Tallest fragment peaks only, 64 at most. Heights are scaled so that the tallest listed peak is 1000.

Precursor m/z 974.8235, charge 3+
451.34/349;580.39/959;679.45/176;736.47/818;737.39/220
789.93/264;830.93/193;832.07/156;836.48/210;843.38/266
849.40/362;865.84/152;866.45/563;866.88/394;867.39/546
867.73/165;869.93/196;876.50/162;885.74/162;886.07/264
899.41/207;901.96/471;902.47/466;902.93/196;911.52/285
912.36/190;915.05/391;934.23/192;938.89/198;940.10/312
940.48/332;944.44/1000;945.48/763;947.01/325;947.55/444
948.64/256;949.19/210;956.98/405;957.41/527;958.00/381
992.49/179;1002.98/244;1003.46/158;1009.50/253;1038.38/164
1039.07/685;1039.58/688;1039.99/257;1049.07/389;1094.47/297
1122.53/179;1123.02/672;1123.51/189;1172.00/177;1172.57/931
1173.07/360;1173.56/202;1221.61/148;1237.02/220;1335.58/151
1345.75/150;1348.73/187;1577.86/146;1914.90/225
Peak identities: 451.34 is y1, 580.39 is y2, 679.45 is y3, 736.47 is y4, 849.40 is y5, 1009.50 is y6, 1172.57 is y7, 843.38 is b4, 944.44 is b5, 1335.58 is b8, 789.93 is b10^2, 957.41 is b13^2, 1094.47 is b15^2, 1122.53 is b16^2, 1172.00 is b17^2, 1237.02 is b18^2, 992.49 is y6-NH3, 866.88 is b12-H2O^2, 945.48 is b5 iso1
Best hit: [+304.2071]-M[+15.9949]DYLTPFFNETAYC[+57.0215]LGVEK[+304.2071] [0.99]
Formula: C121[13C]14H202N24[15N]4O39S2
Precursor mass error: +0.3 ppm
Order not shown by the fragments: M1-L4, P6-F8, N9-E10, T11-A12

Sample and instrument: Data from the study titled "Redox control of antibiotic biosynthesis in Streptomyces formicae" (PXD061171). The analysed material came from Streptomyces formicae. Sample conditions: material: whole-cell biomass; medium: SFM agar; time: 5 days growth. Digestion was done with trypsin. Acquired on Orbitrap Eclipse with CID. The fragment scans are low resolution (about ±0.5 m/z).